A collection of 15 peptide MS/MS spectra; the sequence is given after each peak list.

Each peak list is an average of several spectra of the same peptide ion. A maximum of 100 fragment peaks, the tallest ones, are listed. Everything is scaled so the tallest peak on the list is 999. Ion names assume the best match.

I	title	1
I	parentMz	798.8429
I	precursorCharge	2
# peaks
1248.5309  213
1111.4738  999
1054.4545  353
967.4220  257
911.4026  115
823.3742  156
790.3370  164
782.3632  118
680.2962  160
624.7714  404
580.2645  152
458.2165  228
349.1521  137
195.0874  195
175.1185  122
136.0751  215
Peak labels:
175.1185,y1+ +R
580.2645,y6+
823.3742,y8+ +GW
967.4220,y10+ +GS
1054.4545,y11+ +S
1111.4738,y12+ +G
1248.5309,y13+ +H
624.7714,y13++
349.1521,b3+ +YGQ
790.3370,prec-NH3++
195.0874,internal-HG
136.0751,imm(Y)
Best match: YGQHGSGSGWSSSSGR [probable]
Calculated monoisotopic mass: 1595.6713 Da
Taxon: Homo sapiens

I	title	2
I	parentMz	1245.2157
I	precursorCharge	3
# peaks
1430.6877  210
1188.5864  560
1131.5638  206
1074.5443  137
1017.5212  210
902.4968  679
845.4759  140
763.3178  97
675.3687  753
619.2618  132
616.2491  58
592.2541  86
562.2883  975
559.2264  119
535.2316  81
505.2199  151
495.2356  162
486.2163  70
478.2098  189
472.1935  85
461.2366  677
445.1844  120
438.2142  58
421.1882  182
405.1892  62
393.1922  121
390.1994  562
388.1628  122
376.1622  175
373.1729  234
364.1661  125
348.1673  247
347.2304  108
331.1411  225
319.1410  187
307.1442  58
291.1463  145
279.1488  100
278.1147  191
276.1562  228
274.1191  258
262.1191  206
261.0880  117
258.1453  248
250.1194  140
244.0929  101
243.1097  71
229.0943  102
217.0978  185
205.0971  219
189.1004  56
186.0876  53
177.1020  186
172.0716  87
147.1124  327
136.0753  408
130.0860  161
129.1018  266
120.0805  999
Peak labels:
147.1124,y1+ +K
276.1562,y2+ +E
390.1994,y3+ +N
461.2366,y4+ +A
562.2883,y5+ +T
675.3687,y6+ +L
845.4759,y8+ +GI
902.4968,y9+ +G
1017.5212,y10+ +D
1074.5443,y11+ +G
1131.5638,y12+ +G
1188.5864,y13+ +G
1430.6877,y17+
205.0971,b2+ +GF
262.1191,b3+ +G
319.1410,b4+ +G
376.1622,b5+ +G
129.1018,y1-H2O+
130.0860,y1-NH3+
258.1453,y2-H2O+
373.1729,y3-NH3+
505.2199,b6-H2O+
619.2618,b8-H2O+
763.3178,b10-H2O+
177.1020,a2+
291.1463,a4+
348.1673,a5+
172.0716,internal-GGG
186.0876,internal-AN
243.1097,internal-GGGA
244.0929,internal-NE
278.1147,internal-GGY
120.0805,imm(F)
136.0753,imm(Y)
Best match: GFGGGFGGGSGGGFGGGYGSGFGGFGGFGGGAGGGDGGILTANEK [probable]
Calculated monoisotopic mass: 3732.6254 Da
Taxon: Homo sapiens

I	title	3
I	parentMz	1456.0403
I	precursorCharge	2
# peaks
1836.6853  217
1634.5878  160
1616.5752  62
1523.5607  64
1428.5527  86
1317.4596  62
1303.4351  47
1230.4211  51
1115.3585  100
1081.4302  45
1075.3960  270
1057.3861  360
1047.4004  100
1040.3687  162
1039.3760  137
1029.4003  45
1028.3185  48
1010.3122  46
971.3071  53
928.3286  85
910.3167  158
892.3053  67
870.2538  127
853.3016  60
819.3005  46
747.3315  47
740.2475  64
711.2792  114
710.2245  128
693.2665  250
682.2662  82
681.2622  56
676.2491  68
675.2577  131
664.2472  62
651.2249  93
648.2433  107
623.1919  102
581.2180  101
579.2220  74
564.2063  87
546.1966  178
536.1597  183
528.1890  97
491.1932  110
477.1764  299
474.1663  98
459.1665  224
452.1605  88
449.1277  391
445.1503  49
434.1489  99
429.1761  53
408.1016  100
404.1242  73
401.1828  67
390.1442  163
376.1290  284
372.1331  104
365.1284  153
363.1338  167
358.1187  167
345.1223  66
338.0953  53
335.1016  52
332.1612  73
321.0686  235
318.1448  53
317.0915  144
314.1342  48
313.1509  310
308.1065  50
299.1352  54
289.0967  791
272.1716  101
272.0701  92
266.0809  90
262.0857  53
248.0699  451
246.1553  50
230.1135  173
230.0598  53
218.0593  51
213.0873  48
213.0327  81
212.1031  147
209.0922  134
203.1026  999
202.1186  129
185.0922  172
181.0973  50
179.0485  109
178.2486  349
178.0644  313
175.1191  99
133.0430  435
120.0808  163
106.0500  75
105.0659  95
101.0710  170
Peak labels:
106.0500,y1+ +S
203.1026,y2+ +P
491.1932,y4+ +C(cam)Q
651.2249,y5+ +C(cam)
1230.4211,y11+
1317.4596,y12+ +S
1836.6853,y17+
248.0699,b2+ +SC(cam)
376.1290,b3+ +Q
477.1764,b4+ +T
564.2063,b5+ +S
711.2792,b6+ +F
928.3286,b8+ +C(cam)G
1075.3960,b9+ +F
185.0922,y2-H2O+
313.1509,y3-H2O+
314.1342,y3-NH3+
474.1663,y4-NH3+
1634.5878,y15-H2O+
230.0598,b2-H2O+
358.1187,b3-H2O+
459.1665,b4-H2O+
546.1966,b5-H2O+
693.2665,b6-H2O+
853.3016,b7-H2O+
910.3167,b8-H2O+
1057.3861,b9-H2O+
1047.4004,a9+
202.1186,internal-QT-CO
212.1031,internal-QT-H2O
218.0593,internal-C(cam)G
230.1135,internal-QT
262.0857,internal-TC(cam)
289.0967,internal-C(cam)Q
308.1065,internal-FC(cam)
317.0915,internal-C(cam)SS-H2O
321.0686,internal-C(cam)C(cam)
332.1612,internal-FPS
335.1016,internal-C(cam)SS
365.1284,internal-FC(cam)G
372.1331,internal-C(cam)QT-H2O
390.1442,internal-C(cam)QT
408.1016,internal-SC(cam)C(cam)
449.1277,internal-C(cam)C(cam)Q
452.1605,internal-SFC(cam)G
536.1597,internal-SC(cam)C(cam)Q
101.0710,imm(Q)
120.0808,imm(F)
133.0430,imm(C(cam))
Best match: SC(cam)QTSFC(cam)GFPSFSTSGTC(cam)SSSC(cam)C(cam)QPS [secure]
Calculated monoisotopic mass: 2910.0660 Da
Taxon: Homo sapiens

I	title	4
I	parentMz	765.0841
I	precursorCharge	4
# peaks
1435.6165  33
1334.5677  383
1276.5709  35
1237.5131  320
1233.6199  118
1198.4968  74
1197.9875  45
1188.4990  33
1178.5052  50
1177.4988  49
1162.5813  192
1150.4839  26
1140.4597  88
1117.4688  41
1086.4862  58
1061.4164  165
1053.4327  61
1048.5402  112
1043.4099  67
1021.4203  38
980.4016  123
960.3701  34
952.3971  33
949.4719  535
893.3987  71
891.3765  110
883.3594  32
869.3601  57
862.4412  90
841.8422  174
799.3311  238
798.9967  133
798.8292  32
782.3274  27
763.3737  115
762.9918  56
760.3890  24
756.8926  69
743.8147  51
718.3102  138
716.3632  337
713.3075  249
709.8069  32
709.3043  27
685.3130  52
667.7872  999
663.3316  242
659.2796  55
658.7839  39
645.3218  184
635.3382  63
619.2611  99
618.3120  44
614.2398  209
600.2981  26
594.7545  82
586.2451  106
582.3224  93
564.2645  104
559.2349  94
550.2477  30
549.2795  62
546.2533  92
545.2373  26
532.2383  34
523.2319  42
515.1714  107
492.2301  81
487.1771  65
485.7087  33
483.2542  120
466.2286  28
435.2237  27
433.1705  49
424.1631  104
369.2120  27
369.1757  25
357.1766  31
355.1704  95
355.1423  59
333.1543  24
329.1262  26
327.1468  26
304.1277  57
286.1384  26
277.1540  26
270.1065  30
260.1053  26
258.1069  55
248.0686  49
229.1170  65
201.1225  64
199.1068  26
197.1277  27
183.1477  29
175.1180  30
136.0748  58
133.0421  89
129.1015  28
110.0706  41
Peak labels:
355.1704,y3+ +HAQ
492.2301,y4+ +H
893.3987,y7+ +C(cam)QL
1053.4327,y8+ +C(cam)
1140.4597,y9+ +S
1237.5131,y10+ +P
619.2611,y10++
1334.5677,y11+ +P
667.7872,y11++
1435.6165,y12+ +T
718.3102,y12++
841.8422,y14++ +SC(cam)
891.3765,y15++ +V
1197.9875,y20++
798.9967,y20+++
229.1170,b2+ +VE
286.1384,b3+ +G
550.2477,b5+ +TY
663.3316,b6+ +L
760.3890,b7+ +P
1177.4988,b10+ +PC(cam)C(cam)
1276.5709,b11+ +V
658.7839,y11-H2O++
659.2796,y11-NH3++
709.3043,y12-H2O++
369.1757,b4-H2O+
532.2383,b5-H2O+
645.3218,b6-H2O+
201.1225,a2+
635.3382,a6+
199.1068,internal-TP
248.0686,internal-SC(cam)
260.1053,internal-C(cam)V
277.1540,internal-YL
355.1423,internal-PPC(cam)
435.2237,internal-GTYL
515.1714,internal-PPC(cam)C(cam)
614.2398,internal-PPC(cam)C(cam)V
713.3075,internal-PPC(cam)C(cam)VV
110.0706,imm(H)
133.0421,imm(C(cam))
136.0748,imm(Y)
709.8069,y12-H2O++ isotope
799.3311,y20+++ isotope
1178.5052,b10+ isotope
1198.4968,y20++ isotope
Best match: VEGTYLPPC(cam)C(cam)VVSC(cam)TPPSC(cam)C(cam)QLHHAQ [secure]
Calculated monoisotopic mass: 3056.3071 Da
Taxon: Homo sapiens

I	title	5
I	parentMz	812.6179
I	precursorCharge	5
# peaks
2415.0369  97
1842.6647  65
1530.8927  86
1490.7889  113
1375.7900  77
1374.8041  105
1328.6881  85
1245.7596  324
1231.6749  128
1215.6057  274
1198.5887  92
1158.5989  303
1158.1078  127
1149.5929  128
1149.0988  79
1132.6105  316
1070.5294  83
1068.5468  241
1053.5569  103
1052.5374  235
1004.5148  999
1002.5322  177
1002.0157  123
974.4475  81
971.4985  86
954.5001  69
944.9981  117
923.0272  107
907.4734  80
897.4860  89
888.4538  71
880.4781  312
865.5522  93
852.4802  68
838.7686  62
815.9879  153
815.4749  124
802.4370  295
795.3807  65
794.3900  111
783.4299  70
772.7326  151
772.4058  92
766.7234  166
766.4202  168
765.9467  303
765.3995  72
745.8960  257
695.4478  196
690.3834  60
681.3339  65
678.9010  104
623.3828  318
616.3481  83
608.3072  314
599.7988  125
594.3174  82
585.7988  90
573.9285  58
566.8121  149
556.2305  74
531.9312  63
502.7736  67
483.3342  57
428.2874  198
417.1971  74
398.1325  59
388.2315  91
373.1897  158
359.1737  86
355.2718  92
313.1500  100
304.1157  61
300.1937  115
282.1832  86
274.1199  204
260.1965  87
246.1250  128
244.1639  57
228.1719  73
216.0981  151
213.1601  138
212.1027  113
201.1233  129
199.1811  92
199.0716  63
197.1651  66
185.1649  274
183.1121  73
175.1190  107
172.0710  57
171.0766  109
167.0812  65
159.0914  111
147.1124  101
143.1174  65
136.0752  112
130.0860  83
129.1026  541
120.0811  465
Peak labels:
175.1190,y1+ +R
388.2315,y3+ +VN
794.3900,y6+ +NYE
907.4734,y7+ +L
1004.5148,y8+ +P
502.7736,y8++
1132.6105,y9+ +K
566.8121,y9++
1231.6749,y10+ +V
616.3481,y10++
1490.7889,y12+ +C(cam)V
745.8960,y12++
802.4370,y13++ +L
880.4781,y15++ +GV
944.9981,y16++ +E
1002.0157,y17++ +N
1052.5374,y18++ +T
1158.1078,y20++ +PN
772.4058,y20+++
355.2718,b3+ +KIL
483.3342,b4+ +Q
783.4299,b7+ +GNE
897.4860,b8+ +N
954.5001,b9+ +G
1068.5468,b10+ +N
1215.6057,b11+ +F
608.3072,b11++
1328.6881,b12+ +I
1149.0988,y20-H2O++
1149.5929,y20-NH3++
766.4202,b7-NH3+
1198.5887,b11-NH3+
599.7988,b11-NH3++
172.0710,internal-GN
183.1121,internal-IS-H2O
185.1649,internal-VL-CO
201.1233,internal-IS
212.1027,internal-PN
213.1601,internal-VL
216.0981,internal-NT
228.1719,internal-VK
246.1250,internal-LC(cam)-CO
274.1199,internal-LC(cam)
304.1157,internal-STD
313.1500,internal-PNT
359.1737,internal-C(cam)VV
373.1897,internal-VLC(cam)
417.1971,internal-ISTD
556.2305,internal-PNTNE
120.0811,imm(F)
136.0752,imm(Y)
772.7326,y20+++ isotope
795.3807,y6+ isotope
1002.5322,y17++ isotope
1158.5989,y20++ isotope
Best match: KILQGNENGNFIISTDPNTNEGVLC(cam)VVKPLNYEVNR [secure]
Calculated monoisotopic mass: 4058.0531 Da
Taxon: Homo sapiens

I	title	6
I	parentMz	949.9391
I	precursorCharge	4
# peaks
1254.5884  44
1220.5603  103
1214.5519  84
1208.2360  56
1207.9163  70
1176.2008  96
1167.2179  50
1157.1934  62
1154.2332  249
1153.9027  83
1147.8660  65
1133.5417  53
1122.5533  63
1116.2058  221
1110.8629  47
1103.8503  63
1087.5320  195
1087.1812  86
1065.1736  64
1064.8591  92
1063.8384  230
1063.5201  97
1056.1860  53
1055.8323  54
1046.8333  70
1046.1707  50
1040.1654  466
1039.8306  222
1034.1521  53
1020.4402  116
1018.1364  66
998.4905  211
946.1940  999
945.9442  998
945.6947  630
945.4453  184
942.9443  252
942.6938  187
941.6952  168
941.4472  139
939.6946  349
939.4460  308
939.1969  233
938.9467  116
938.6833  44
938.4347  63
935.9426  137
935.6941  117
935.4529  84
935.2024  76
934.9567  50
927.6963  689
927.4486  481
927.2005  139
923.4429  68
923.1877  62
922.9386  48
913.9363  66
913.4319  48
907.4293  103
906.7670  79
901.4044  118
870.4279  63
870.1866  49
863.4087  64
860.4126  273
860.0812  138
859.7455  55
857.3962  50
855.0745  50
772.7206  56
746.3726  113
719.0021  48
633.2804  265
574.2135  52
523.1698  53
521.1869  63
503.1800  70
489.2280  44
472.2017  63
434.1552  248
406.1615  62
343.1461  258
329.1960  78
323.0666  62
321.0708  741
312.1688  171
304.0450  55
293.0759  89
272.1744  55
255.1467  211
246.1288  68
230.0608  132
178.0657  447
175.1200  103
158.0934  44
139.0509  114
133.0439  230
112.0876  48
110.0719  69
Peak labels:
175.1200,y1+ +R
272.1744,y2+ +P
329.1960,y3+ +G
489.2280,y4+ +C(cam)
633.2804,y6+ +GS
746.3726,y7+ +L
860.4126,y8+ +N
1020.4402,y9+ +C(cam)
1133.5417,y10+ +L
1220.5603,y11+ +S
913.4319,y17++
998.4905,y19++ +GL
906.7670,y25+++
321.0708,b2+ +C(cam)C(cam)
434.1552,b3+ +I
521.1869,b4+ +S
901.4044,b15++
859.7455,b23+++
1208.2360,b33+++
158.0934,y1-NH3+
255.1467,y2-NH3+
312.1688,y3-NH3+
472.2017,y4-NH3+
503.1800,b4-H2O+
574.2135,b5-H2O+
133.0439,a1+
293.0759,a2+
406.1615,a3+
945.4453,prec-H2O++++
945.6947,prec-NH3++++
112.0876,imm(R-NH3)
860.0812,b23+++ isotope
913.9363,y17++ isotope
945.9442,prec-NH3++++ isotope
946.1940,prec-NH3++++ 2nd isotope
Best match: C(cam)C(cam)ISAAPYRGVSC(cam)YRGLTGFGSRSLC(cam)NLGSC(cam)GPR [probable]
Calculated monoisotopic mass: 3795.7273 Da
Taxon: Homo sapiens

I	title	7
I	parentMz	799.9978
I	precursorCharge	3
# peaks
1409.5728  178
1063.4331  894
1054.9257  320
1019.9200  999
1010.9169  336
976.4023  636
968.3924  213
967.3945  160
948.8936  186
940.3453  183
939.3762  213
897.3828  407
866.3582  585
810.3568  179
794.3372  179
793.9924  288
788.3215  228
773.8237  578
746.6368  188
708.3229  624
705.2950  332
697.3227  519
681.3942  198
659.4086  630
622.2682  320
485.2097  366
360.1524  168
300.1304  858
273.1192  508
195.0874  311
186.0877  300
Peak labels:
300.1304,y3+ +HGS
485.2097,y5+ +GQ
622.2682,y6+ +H
810.3568,y8+ +ST
897.3828,y9+ +S
1409.5728,y15+
705.2950,y15++
773.8237,y16++ +H
866.3582,y18++ +GQ
976.4023,y20++ +GY
1019.9200,y21++ +S
1063.4331,y22++ +S
273.1192,b3+ +SGQ
360.1524,b4+ +S
939.3762,y19-NH3++
967.3945,y20-H2O++
1010.9169,y21-H2O++
1054.9257,y22-NH3++
948.8936,b20-NH3++
793.9924,prec-H2O+++
186.0877,internal-GQ
195.0874,internal-HG
794.3372,prec-H2O+++ isotope
Best match: SGQSSGYGQHGSSSGHSSTHGQHGS [probable]
Calculated monoisotopic mass: 2396.9715 Da
Taxon: Homo sapiens

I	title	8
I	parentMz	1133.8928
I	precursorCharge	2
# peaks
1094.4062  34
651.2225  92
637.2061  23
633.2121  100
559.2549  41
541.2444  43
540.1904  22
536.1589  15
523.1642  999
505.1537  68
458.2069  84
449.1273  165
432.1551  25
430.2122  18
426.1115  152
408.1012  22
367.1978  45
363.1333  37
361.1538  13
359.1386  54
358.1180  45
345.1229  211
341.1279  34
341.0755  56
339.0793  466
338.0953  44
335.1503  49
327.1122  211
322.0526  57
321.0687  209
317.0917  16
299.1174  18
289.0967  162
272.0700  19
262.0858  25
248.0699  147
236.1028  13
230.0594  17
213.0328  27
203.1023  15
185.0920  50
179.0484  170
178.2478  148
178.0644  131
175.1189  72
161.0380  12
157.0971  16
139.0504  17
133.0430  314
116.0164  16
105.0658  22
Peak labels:
179.0484,y1+ +C(cam)
339.0793,y2+ +C(cam)
426.1115,y3+ +S
203.1023,b2+ +TT
363.1333,b3+ +C(cam)
523.1642,b4+ +C(cam)
651.2225,b5+ +Q
161.0380,y1-H2O+
321.0687,y2-H2O+
408.1012,y3-H2O+
185.0920,b2-H2O+
345.1229,b3-H2O+
505.1537,b4-H2O+
633.2121,b5-H2O+
230.0594,internal-SC(cam)-H2O
248.0699,internal-SC(cam)
262.0858,internal-TC(cam)
289.0967,internal-C(cam)Q
341.1279,internal-PTC(cam)-H2O
359.1386,internal-PTC(cam)
361.1538,internal-TC(cam)V
449.1273,internal-C(cam)C(cam)Q
458.2069,internal-PTC(cam)V
536.1589,internal-SC(cam)C(cam)Q
559.2549,internal-PTC(cam)VT
133.0430,imm(C(cam))
Best match: TTC(cam)C(cam)QPTC(cam)VTSC(cam)C(cam)QPSC(cam)C(cam) [probable]
Calculated monoisotopic mass: 2265.7710 Da

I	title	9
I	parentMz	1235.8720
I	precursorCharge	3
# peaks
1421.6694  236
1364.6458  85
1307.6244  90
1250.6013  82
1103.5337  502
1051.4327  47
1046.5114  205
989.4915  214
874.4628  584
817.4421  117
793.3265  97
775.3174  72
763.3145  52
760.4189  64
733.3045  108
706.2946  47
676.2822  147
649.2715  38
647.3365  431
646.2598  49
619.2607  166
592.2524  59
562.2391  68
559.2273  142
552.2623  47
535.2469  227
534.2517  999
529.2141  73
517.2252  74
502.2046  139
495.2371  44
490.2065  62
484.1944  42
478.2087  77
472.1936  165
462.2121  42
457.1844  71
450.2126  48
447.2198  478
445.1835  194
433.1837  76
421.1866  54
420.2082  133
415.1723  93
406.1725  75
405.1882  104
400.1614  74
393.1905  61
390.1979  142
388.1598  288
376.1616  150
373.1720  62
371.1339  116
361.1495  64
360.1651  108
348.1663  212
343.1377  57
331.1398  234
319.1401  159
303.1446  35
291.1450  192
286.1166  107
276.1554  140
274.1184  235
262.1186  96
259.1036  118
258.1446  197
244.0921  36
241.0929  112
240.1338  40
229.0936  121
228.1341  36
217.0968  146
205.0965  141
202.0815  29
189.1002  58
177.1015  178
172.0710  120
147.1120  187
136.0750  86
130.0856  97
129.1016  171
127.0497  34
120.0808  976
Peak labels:
147.1120,y1+ +K
276.1554,y2+ +E
390.1979,y3+ +N
447.2198,y4+ +G
534.2517,y5+ +S
647.3365,y6+ +L
760.4189,y7+ +L
817.4421,y8+ +G
874.4628,y9+ +G
989.4915,y10+ +D
1046.5114,y11+ +G
1103.5337,y12+ +G
1250.6013,y13+ +F
1307.6244,y14+ +G
1364.6458,y15+ +G
1421.6694,y16+ +G
172.0710,b3+ +GGG
259.1036,b4+ +S
406.1725,b5+ +F
129.1016,y1-H2O+
130.0856,y1-NH3+
258.1446,y2-H2O+
373.1720,y3-NH3+
517.2252,y5-NH3+
241.0929,b4-H2O+
388.1598,b5-H2O+
445.1835,b6-H2O+
502.2046,b7-H2O+
559.2273,b8-H2O+
646.2598,b9-H2O+
793.3265,b10-H2O+
177.1015,internal-FG-CO
202.0815,internal-GGS
205.0965,internal-FG
228.1341,internal-GGL
229.0936,internal-GGGG
244.0921,internal-NE
262.1186,internal-FGG
319.1401,internal-FGGG
120.0808,imm(F)
535.2469,y5+ isotope
Best match: GGGSFGGGSFGGGSFGGGGFGGGGFGGGFGGGFGGDGGLLSGNEK [probable]
Calculated monoisotopic mass: 3704.5941 Da
Taxon: Homo sapiens

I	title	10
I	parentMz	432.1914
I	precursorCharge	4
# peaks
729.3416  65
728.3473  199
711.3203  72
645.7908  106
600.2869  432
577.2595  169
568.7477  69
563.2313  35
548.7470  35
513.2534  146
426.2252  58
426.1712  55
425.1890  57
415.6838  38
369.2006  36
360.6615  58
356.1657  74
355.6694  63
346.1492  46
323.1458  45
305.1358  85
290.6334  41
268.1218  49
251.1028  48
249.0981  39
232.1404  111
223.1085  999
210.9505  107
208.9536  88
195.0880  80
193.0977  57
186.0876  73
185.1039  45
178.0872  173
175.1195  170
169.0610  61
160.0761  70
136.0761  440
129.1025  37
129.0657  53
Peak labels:
175.1195,y1+ +R
232.1404,y2+ +G
369.2006,y3+ +H
185.1039,y3++
426.2252,y4+ +G
513.2534,y5+ +S
600.2869,y6+ +S
728.3473,y7+ +Q
548.7470,y11++
577.2595,y12++ +G
645.7908,y13++ +H
251.1028,b2+ +SY
711.3203,y7-NH3+
355.6694,y7-H2O++
356.1657,y7-NH3++
568.7477,y12-NH3++
223.1085,a2+
186.0876,internal-GQ
195.0880,internal-HG
323.1458,internal-GQH
136.0761,imm(Y)
729.3416,y7+ isotope
Best match: SYGQHGSGSHQSSGHGR [secure]
Calculated monoisotopic mass: 1724.7364 Da
Taxon: Homo sapiens

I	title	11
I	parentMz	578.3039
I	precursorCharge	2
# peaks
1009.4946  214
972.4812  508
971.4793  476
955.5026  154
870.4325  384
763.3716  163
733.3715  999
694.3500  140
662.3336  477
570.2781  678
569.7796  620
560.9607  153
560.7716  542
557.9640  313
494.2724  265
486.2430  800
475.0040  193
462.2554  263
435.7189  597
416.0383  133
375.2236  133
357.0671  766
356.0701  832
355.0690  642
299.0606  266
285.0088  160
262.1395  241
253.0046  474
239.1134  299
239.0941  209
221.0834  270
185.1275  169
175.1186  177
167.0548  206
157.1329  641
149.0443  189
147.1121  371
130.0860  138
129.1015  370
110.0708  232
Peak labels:
147.1121,y1+ +K
262.1395,y2+ +D
375.2236,y3+ +L
462.2554,y4+ +S
662.3336,y6+ +AE
733.3715,y7+ +A
870.4325,y8+ +H
435.7189,y8++
971.4793,y9+ +T
486.2430,y9++
185.1275,b2+ +AI
494.2724,b5+ +THA
694.3500,b7+ +AE
1009.4946,b10+ +SLD
129.1015,y1-H2O+
130.0860,y1-NH3+
763.3716,b8-H2O+
157.1329,a2+
239.1134,internal-TH
110.0708,imm(H)
972.4812,y9+ isotope
Best match: AITHAAESLDK [secure]
Calculated monoisotopic mass: 1154.5932 Da

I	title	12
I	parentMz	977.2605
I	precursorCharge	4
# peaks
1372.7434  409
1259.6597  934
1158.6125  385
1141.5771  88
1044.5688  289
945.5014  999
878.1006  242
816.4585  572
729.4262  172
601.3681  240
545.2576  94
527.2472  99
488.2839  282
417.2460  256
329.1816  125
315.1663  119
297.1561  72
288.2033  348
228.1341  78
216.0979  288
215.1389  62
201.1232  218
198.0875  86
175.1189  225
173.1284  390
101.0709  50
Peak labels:
175.1189,y1+ +R
288.2033,y2+ +I
417.2460,y3+ +E
488.2839,y4+ +A
601.3681,y5+ +L
729.4262,y6+ +Q
816.4585,y7+ +S
945.5014,y8+ +E
1044.5688,y9+ +V
1158.6125,y10+ +N
1259.6597,y11+ +T
1372.7434,y12+ +I
1141.5771,y10-NH3+
215.1389,a2+
329.1816,a3+
173.1284,internal-LS-CO
198.0875,internal-NT-H2O
201.1232,internal-LS
216.0979,internal-NT
228.1341,internal-QV
297.1561,internal-SQV-H2O
315.1663,internal-SQV
101.0709,imm(Q)
Best match: LENTLTESEARYSSQLSQVQRLITNVESQLAEIR [probable]
Calculated monoisotopic mass: 3905.0130 Da
Taxon: Homo sapiens

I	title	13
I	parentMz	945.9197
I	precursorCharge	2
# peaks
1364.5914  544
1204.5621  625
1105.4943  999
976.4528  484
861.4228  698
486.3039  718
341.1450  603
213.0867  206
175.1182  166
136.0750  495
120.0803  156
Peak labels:
175.1182,y1+ +R
486.3039,y4+ +PLT
861.4228,y7+ +SQC(cam)
976.4528,y8+ +D
1105.4943,y9+ +E
1204.5621,y10+ +V
1364.5914,y11+ +C(cam)
213.0867,internal-PD
341.1450,internal-PDQ
Best match: SVPDQC(cam)VEDSQC(cam)PLTR [probable]
Calculated monoisotopic mass: 1889.8248 Da
Taxon: Homo sapiens

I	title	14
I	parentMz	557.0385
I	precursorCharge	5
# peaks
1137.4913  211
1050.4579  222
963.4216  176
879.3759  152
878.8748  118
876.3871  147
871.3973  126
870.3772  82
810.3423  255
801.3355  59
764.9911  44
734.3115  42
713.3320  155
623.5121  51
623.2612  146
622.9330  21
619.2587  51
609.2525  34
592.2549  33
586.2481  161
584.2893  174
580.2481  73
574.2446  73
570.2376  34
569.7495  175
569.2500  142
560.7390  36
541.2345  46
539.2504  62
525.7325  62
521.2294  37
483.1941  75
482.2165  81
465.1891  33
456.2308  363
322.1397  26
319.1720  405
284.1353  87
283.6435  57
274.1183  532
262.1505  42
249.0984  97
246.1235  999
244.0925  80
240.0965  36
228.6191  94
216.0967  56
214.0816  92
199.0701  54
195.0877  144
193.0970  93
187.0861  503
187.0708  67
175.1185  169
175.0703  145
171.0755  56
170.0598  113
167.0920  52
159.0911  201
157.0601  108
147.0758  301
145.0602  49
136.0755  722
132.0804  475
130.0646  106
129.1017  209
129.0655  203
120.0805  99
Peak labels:
175.1185,y1+ +R
262.1505,y2+ +S
319.1720,y3+ +G
456.2308,y4+ +H
228.6191,y4++
584.2893,y5+ +Q
713.3320,y6+ +E
876.3871,y7+ +Y
963.4216,y8+ +S
482.2165,y8++
1050.4579,y9+ +S
525.7325,y9++
1137.4913,y10+ +S
569.2500,y10++
810.3423,y16++
878.8748,y17++ +H
586.2481,y17+++
764.9911,y22+++
274.1183,b2+ +SW
283.6435,y5-H2O++
284.1353,y5-NH3++
560.7390,y10-NH3++
801.3355,y16-H2O++
246.1235,a2+
145.0602,internal-SG
147.0758,internal-SS-CO
157.0601,internal-SS-H2O
167.0920,internal-HG-CO
175.0703,internal-SS
195.0877,internal-HG
216.0967,internal-QS
322.1397,internal-GYT
136.0755,imm(Y)
159.0911,imm(W)
569.7495,y10++ isotope
879.3759,y17++ isotope
Best match: SWQSSGYTQHGSGSGHSSSYEQHGSR [secure]
Calculated monoisotopic mass: 2780.1560 Da
Taxon: Homo sapiens

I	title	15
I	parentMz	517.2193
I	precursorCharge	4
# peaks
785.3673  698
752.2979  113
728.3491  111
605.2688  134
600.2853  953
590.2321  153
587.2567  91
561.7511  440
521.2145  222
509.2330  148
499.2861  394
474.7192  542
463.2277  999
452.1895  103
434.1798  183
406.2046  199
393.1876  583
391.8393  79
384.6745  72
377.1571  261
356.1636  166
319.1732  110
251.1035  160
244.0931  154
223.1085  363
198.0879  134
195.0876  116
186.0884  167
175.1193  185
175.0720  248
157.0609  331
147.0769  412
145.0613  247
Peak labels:
175.1193,y1+ +R
319.1732,y3+ +GS
406.2046,y4+ +S
463.2277,y5+ +G
600.2853,y6+ +H
728.3491,y7+ +Q
785.3673,y8+ +G
393.1876,y8++
474.7192,y9++ +Y
561.7511,y11++ +SS
605.2688,y12++ +S
198.0879,b3++ +EQH
452.1895,b4+ +G
356.1636,y7-NH3++
384.6745,y8-NH3++
509.2330,y10-H2O++
377.1571,b3-H2O+
434.1798,b4-H2O+
521.2145,b5-H2O+
752.2979,b8-H2O+
145.0613,internal-GS
147.0769,internal-SS-CO
157.0609,internal-SS-H2O
175.0720,internal-SS
186.0884,internal-GQ
195.0876,internal-HG
223.1085,internal-SY-CO
251.1035,internal-SY
Best match: EQHGSSSGSSSSYGQHGSGSR [secure]
Calculated monoisotopic mass: 2064.8482 Da
Taxon: Homo sapiens

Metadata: The sample under study is from Homo sapiens. Fragmentation was done with HCD.